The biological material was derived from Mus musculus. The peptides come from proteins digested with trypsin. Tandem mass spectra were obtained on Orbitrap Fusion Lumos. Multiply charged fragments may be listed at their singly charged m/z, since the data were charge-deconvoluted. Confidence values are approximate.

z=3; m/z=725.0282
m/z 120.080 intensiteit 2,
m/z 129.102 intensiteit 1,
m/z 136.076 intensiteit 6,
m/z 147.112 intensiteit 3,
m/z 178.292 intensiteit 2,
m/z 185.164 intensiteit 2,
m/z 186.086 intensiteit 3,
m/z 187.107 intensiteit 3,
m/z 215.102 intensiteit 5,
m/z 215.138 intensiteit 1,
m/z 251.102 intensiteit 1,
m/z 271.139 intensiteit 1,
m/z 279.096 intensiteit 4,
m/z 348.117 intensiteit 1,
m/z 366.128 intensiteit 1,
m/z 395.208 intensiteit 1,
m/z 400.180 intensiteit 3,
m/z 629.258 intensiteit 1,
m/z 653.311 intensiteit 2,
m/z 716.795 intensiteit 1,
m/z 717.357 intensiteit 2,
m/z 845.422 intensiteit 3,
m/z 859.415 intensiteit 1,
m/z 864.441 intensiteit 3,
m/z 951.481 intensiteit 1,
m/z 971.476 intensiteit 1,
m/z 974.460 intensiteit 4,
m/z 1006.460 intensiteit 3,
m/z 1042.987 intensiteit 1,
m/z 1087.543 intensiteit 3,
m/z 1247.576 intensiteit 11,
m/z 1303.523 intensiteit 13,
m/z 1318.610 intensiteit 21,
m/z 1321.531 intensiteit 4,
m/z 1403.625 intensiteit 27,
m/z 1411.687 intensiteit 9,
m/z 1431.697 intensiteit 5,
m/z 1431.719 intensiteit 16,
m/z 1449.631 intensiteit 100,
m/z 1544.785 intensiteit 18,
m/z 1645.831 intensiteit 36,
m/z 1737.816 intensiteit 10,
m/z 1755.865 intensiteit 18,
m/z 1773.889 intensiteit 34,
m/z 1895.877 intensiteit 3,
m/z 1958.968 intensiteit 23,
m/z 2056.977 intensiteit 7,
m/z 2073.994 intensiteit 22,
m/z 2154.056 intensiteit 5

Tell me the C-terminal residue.
It is lysine (K).

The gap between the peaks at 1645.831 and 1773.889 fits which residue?
The gap comes to 128.058. The residue that fits is glutamine (Q), residue mass 128.059.

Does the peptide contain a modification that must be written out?
Yes, the following: carbamidomethylation on C10.

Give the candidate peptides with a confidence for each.
VDGQQTIIAC[Carbamidomethyl]IESHQFQAK
Reliability: near certain
Other candidates: nothing close

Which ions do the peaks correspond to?
120.080 -> imm(F); 129.102 -> y1-18; 147.112 -> y1; 186.086 -> internal GQ; 187.107 -> a2; 215.102 -> b2; 215.138 -> internal TI; 400.180 -> b4; 845.422 -> y7; 951.481 -> y16^2; 971.476 -> y17-17^2; 974.460 -> y8; 1087.543 -> y9; 1247.576 -> y10; 1318.610 -> y11; 1431.697 -> y12; 1544.785 -> y13; 1645.831 -> y14; 1755.865 -> y15-18; 1773.889 -> y15; 1958.968 -> y17; 2056.977 -> y18-17; 2073.994 -> y18

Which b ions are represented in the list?
b2 and b4.